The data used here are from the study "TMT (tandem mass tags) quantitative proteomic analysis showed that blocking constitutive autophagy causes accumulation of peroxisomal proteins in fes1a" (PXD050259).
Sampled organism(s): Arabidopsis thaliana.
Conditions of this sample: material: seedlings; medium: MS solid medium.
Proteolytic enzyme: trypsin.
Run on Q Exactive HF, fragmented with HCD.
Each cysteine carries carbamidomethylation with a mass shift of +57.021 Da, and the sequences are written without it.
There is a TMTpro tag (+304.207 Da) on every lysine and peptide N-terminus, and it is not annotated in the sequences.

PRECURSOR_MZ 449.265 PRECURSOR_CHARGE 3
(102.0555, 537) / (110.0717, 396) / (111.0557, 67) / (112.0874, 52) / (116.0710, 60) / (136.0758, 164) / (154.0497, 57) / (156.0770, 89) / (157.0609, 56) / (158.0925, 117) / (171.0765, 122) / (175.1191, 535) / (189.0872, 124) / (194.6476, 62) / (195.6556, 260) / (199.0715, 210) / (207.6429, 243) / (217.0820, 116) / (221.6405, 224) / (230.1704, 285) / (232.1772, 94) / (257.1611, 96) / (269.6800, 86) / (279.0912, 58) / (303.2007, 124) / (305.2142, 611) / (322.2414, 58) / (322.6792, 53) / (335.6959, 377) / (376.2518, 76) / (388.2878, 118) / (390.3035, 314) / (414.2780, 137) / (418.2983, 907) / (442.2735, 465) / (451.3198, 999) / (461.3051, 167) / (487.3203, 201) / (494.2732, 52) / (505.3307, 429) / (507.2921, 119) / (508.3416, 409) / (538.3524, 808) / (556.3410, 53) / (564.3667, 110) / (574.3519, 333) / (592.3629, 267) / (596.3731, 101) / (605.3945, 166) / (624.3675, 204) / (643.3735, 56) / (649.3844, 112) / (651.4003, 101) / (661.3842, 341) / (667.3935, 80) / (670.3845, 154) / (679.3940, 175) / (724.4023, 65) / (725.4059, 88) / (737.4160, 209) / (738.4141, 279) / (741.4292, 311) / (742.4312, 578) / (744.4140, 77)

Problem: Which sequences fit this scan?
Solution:
* ISSSESK - 0.95

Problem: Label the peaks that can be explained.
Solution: 102.0555 [E immonium]; 269.6800 [y2++]; 305.2142 [tag ion]; 390.3035 [a1]; 418.2983 [b1]; 451.3198 [y1]; 487.3203 [b2-H2O]; 505.3307 [b2]; 538.3524 [y2]; 564.3667 [a3]; 574.3519 [b3-H2O]; 592.3629 [b3]; 649.3844 [y3-H2O]; 651.4003 [a4]; 661.3842 [b4-H2O]; 667.3935 [y3]; 679.3940 [b4]

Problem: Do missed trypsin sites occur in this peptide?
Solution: Zero.

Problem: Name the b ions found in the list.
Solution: b1, b2, b3 and b4.

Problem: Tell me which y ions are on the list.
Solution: y1, y2 and y3.

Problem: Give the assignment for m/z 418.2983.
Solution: Identity of m/z 418.2983: b1 - the first residue (I), charge 1+.